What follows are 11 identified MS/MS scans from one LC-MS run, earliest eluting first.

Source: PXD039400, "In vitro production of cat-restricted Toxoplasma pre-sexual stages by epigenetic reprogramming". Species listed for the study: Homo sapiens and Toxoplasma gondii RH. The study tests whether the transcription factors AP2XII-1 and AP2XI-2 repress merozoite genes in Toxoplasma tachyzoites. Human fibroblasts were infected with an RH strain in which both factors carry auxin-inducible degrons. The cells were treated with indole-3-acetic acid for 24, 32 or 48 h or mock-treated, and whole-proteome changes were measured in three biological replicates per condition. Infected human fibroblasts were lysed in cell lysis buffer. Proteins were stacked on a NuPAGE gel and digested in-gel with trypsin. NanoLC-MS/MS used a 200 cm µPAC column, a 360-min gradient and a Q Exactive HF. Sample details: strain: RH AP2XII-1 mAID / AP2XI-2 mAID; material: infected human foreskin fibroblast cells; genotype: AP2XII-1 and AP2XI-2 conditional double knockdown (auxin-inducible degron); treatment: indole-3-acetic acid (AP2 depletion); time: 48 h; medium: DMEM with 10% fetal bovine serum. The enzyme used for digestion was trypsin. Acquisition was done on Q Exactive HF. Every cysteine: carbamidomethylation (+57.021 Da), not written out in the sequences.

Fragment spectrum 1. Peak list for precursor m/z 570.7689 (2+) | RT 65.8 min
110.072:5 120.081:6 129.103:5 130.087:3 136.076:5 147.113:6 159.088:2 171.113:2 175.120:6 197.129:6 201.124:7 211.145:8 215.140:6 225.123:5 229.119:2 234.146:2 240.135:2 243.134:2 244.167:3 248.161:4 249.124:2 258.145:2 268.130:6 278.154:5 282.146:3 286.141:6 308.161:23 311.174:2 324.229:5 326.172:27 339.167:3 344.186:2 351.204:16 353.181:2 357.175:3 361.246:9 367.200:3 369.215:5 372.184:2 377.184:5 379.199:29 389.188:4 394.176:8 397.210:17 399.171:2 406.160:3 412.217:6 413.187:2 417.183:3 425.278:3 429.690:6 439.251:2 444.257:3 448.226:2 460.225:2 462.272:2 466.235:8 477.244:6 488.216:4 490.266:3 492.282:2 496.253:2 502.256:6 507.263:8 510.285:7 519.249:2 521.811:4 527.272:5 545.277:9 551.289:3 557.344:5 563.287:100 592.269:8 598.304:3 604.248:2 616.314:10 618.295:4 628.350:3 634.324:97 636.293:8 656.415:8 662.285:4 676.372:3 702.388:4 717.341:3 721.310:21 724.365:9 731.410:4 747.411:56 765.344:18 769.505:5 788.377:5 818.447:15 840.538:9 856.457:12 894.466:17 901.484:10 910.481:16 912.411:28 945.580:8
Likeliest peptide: EVFEELCSK
Confidence: 0.90
Modified residues: only the fixed ones
Share of listed intensity explained: 12%
Backbone bonds with an ion: 7 of 8
Observed mass: 1139.523 Da
What each peak is: 120.081: Imm-F, 129.103: y1-H2O, 130.087: y1-NH3, 147.113: y1, 201.124: a2, 229.119: b2, 234.146: y2, 394.176: y3, 507.263: y4, 618.295: y5-H2O, 636.293: y5, 765.344: y6, 912.411: y7

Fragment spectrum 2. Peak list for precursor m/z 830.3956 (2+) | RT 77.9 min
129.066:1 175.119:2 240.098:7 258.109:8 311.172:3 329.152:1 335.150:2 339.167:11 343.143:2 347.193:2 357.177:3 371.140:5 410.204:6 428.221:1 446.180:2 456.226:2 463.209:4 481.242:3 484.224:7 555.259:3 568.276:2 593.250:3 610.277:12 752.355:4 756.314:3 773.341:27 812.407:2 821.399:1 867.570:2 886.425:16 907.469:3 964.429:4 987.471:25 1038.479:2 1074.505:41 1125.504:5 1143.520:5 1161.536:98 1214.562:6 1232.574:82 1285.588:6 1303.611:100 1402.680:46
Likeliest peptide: EQVAASSTLYFQCR
Confidence: 0.99
Modified residues: only the fixed ones
Share of listed intensity explained: 90%
Backbone bonds with an ion: 12 of 13
Observed mass: 1658.777 Da
What each peak is: 175.119: y1, 240.098: b2-H2O, 258.109: b2, 335.150: y2, 339.167: b3-H2O, 357.177: b3, 410.204: b4-H2O, 446.180: y3-NH3, 463.209: y3, 481.242: b5-H2O, 568.276: b6-H2O, 593.250: y4-NH3, 610.277: y4, 756.314: y5-NH3, 773.341: y5, 886.425: y6, 987.471: y7, 1074.505: y8, 1143.520: y9-H2O, 1161.536: y9, 1214.562: y10-H2O, 1232.574: y10, 1303.611: y11, 1402.680: y12

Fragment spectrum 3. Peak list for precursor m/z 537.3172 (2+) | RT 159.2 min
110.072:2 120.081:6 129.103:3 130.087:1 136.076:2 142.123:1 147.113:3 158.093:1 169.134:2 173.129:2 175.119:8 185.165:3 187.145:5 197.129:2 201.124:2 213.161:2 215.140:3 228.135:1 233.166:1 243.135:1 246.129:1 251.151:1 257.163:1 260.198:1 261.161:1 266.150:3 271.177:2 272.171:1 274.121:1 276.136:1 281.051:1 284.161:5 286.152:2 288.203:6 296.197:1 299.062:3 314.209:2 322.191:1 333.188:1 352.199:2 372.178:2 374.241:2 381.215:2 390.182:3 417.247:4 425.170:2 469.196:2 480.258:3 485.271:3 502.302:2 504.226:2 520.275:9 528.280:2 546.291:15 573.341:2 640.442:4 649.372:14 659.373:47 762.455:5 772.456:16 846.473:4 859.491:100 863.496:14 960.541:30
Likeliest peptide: LTSILEELR
Confidence: 0.99
Modified residues: none
Share of listed intensity explained: 68%
Backbone bonds with an ion: 8 of 8
Observed mass: 1072.620 Da
What each peak is: 158.093: y1-NH3, 173.129: SI-CO internal, 175.119: y1, 187.145: a2, 197.129: b2-H2O, 201.124: SI internal, 215.140: b2, 243.135: LE internal, 271.177: y2-NH3, 284.161: b3-H2O, 288.203: y2, 296.197: SIL-H2O internal, 314.209: SIL internal, 372.178: LEE internal, 417.247: y3, 528.280: y4-H2O, 546.291: y4, 659.373: y5, 772.456: y6, 859.491: y7, 960.541: y8

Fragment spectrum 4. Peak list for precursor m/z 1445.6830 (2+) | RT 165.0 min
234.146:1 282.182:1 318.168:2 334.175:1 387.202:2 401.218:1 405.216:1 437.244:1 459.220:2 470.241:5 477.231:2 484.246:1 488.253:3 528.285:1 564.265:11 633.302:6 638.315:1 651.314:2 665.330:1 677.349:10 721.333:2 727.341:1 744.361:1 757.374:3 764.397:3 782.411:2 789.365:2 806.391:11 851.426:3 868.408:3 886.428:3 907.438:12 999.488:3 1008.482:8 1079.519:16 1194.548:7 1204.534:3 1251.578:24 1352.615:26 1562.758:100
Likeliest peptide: ISVFATYSSGEGEPLTGDATTELSQDSK
Confidence: 0.90
Modified residues: none
Share of listed intensity explained: 84%
Backbone bonds with an ion: 13 of 27
Observed mass: 2889.351 Da
What each peak is: 234.146: y2, 282.182: b3-H2O, 334.175: SVF internal, 405.216: SVFA internal, 459.220: y4-H2O, 477.231: y4, 564.265: y5, 677.349: y6, 764.397: b7-H2O, 782.411: b7, 789.365: y7-NH3, 806.391: y7, 851.426: b8-H2O, 907.438: y8, 1008.482: y9, 1079.519: y10, 1194.548: y11, 1251.578: y12, 1352.615: y13, 1562.758: y15

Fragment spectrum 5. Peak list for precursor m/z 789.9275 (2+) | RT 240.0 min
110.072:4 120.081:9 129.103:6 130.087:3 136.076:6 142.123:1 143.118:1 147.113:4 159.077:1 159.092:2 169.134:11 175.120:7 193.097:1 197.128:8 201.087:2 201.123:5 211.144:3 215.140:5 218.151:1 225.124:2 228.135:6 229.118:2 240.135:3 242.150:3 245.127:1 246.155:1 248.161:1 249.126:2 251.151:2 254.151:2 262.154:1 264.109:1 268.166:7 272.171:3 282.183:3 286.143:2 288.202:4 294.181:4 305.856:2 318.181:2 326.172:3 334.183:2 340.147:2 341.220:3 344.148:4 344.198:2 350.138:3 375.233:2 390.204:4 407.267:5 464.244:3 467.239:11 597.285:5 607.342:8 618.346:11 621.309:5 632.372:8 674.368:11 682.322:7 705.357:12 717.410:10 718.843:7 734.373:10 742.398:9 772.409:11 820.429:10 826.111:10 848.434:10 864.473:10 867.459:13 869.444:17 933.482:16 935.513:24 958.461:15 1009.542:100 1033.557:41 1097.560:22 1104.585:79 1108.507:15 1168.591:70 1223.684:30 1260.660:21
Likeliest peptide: LTPVATEM[Oxidation]LAELFK
Confidence: 0.99
Modified residues: oxidation on M8
Share of listed intensity explained: 25%
Backbone bonds with an ion: 8 of 13
Observed mass: 1577.840 Da
What each peak is: 120.081: Imm-F, 129.103: y1-H2O, 130.087: y1-NH3, 147.113: y1, 197.128: b2-H2O, 215.140: b2, 294.181: y2, 407.267: y3, 607.342: y5, 867.459: y7, 1033.557: y9-CH4SO, 1097.560: y9, 1168.591: y10

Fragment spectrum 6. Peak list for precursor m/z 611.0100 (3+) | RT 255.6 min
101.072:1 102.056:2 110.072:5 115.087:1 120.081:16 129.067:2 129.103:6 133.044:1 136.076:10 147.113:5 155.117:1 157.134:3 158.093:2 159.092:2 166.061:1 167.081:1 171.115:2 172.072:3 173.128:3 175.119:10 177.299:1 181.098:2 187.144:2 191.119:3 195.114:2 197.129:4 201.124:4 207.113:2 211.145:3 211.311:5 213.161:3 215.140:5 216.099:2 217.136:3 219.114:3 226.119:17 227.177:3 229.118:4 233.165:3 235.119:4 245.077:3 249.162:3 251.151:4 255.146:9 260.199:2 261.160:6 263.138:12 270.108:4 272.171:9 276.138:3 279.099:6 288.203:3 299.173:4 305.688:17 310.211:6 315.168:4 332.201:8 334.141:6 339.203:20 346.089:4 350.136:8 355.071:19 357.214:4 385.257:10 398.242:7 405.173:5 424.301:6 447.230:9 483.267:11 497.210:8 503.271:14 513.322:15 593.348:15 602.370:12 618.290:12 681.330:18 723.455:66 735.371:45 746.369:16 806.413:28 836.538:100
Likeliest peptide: YDAFLASQVLIPQIPR
Confidence: 0.99
Modified residues: none
Share of listed intensity explained: 57%
Backbone bonds with an ion: 11 of 15
Observed mass: 1830.008 Da
What each peak is: 101.072: Imm-Q, 120.081: Imm-F, 136.076: Imm-Y, 158.093: y1-NH3, 175.119: y1, 191.119: AF-CO internal, 211.145: IP internal, 213.161: VL internal, 216.099: SQ internal, 219.114: AF internal, 226.119: PQ internal, 227.177: LI internal, 233.165: FL-CO internal, 255.146: y2-NH3, 261.160: FL internal, 272.171: y2, 279.099: b2, 305.688: y5++, 315.168: SQV internal, 334.141: DAF internal, 339.203: IPQ internal, 350.136: b3, 385.257: y3, 497.210: b4, 513.322: y4, 593.348: y5-NH3, 602.370: y11-H2O++, 681.330: b6, 723.455: y6, 836.538: y7

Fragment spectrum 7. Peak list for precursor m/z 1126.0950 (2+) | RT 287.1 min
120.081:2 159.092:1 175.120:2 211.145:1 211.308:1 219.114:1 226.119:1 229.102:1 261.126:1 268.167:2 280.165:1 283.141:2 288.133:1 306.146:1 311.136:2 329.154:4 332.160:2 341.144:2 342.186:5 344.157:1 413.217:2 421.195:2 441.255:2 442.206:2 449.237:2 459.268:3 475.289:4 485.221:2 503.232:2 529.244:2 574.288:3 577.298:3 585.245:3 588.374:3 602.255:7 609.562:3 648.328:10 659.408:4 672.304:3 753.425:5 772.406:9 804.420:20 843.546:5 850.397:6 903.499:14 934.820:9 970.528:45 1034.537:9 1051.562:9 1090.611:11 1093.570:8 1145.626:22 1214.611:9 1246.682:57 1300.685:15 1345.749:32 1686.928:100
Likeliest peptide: FASSTAPMIVTGGGMLAAINTLK
Confidence: 0.90
Modified residues: none
Share of listed intensity explained: 50%
Backbone bonds with an ion: 10 of 22
Observed mass: 2250.175 Da
What each peak is: 120.081: Imm-F, 219.114: b2, 229.102: PM internal, 288.133: b3-H2O, 306.146: b3, 342.186: PMI internal, 441.255: PMIV internal, 475.289: y4, 588.374: y5, 659.408: y6, 843.546: y8, 1145.626: y12, 1246.682: y13, 1345.749: y14, 1686.928: y17

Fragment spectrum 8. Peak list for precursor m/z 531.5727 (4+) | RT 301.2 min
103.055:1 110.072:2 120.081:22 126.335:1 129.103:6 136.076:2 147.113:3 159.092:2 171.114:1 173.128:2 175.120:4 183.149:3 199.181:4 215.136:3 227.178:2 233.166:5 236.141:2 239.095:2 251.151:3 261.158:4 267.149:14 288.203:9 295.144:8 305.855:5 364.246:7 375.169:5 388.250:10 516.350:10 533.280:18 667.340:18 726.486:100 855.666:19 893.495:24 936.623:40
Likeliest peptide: FFLLTVTHDLPIPLKGIAK
Confidence: 0.90
Modified residues: none
Share of listed intensity explained: 62%
Backbone bonds with an ion: 6 of 18
Observed mass: 2122.262 Da
What each peak is: 110.072: Imm-H, 120.081: Imm-F, 129.103: y1-H2O, 147.113: y1, 171.114: GI internal, 233.166: FL-CO internal, 261.158: FL internal, 267.149: a2, 295.144: b2, 388.250: y4, 516.350: y5, 726.486: y7, 936.623: y9

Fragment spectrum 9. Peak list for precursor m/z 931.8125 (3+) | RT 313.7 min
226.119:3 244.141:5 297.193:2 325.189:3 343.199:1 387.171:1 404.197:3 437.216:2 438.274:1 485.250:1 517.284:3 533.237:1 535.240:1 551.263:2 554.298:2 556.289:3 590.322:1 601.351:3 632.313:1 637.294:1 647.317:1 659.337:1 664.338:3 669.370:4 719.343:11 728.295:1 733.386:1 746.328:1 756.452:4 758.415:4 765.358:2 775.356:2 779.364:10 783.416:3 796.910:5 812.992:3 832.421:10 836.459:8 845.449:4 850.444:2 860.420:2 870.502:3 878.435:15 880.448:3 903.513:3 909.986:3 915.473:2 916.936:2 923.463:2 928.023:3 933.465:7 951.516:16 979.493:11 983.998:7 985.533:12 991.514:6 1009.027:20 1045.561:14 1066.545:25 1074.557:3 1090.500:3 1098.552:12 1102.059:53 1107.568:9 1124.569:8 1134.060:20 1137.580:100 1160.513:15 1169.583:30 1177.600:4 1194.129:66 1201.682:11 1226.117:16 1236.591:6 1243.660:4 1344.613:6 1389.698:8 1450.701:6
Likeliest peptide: AATVIAADDM[Oxidation]LLWALDRDSFTNIVR
Confidence: 0.90
Modified residues: oxidation on M10
Share of listed intensity explained: 47%
Backbone bonds with an ion: 8 of 24
Observed mass: 2792.416 Da
What each peak is: 226.119: b3-H2O, 325.189: b4-H2O, 343.199: b4, 438.274: b5-H2O, 554.298: y9++, 659.337: y11-H2O++, 796.910: y13++, 836.459: y7, 909.986: y15++, 933.465: y8-H2O, 979.493: b18++, 1066.545: y18-CH4SO++, 1098.552: y18++, 1102.059: y19-CH4SO++, 1134.060: y19++, 1137.580: y20-CH4SO++, 1169.583: y20++, 1226.117: y21++, 1389.698: y12-NH3
Probably mixed in: AIHYALNCCGLAGGVEQFISDICPK, charge 3, m/z 931.78; its peaks: 404.197: y3, 485.250: b4, 517.284: y4, 556.289: b5, 669.370: b6, 719.343: y6, 783.416: b7, 832.421: y7, 1236.591: y10, 1344.613: b12

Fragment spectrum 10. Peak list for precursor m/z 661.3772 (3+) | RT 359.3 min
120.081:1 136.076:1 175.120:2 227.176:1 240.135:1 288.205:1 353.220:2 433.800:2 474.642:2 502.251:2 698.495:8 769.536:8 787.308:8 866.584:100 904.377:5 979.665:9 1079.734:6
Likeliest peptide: GSEASCAAAVVLPAALLLLR
Confidence: 0.90
Modified residues: only the fixed ones
Share of listed intensity explained: 93%
Backbone bonds with an ion: 7 of 19
Observed mass: 1981.110 Da
What each peak is: 175.120: y1, 227.176: LL internal, 240.135: PAA internal, 288.205: y2, 353.220: LPAA internal, 433.800: y8++, 698.495: y6, 769.536: y7, 787.308: b9-H2O, 866.584: y8, 904.377: b10, 979.665: y9

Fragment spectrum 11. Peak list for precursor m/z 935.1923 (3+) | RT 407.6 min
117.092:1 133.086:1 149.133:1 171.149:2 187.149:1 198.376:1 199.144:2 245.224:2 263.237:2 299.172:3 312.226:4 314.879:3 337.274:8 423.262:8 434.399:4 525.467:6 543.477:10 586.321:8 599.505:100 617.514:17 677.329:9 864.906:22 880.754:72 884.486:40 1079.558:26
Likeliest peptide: VVLWSFFEALVLVAMTLGQIYYLK
Confidence: 0.90
Modified residues: none
Share of listed intensity explained: 26%
Backbone bonds with an ion: 6 of 23
Observed mass: 2802.555 Da
What each peak is: 171.149: a2, 199.144: b2, 299.172: LGQ internal, 312.226: b3, 423.262: y3, 586.321: y4, 884.486: y7, 1079.558: b9